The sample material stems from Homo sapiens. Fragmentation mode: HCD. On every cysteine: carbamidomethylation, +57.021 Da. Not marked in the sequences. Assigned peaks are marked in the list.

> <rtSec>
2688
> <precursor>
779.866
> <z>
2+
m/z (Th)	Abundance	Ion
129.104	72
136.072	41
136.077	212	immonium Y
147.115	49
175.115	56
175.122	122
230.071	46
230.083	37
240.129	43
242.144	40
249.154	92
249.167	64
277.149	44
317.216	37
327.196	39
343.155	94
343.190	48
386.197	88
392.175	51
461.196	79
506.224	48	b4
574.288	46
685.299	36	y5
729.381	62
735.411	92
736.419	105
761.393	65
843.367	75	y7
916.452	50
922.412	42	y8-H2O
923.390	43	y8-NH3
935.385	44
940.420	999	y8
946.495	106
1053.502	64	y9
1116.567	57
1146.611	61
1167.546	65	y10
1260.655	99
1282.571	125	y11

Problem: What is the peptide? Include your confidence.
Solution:
1. YLDNLPSASMYER | 99%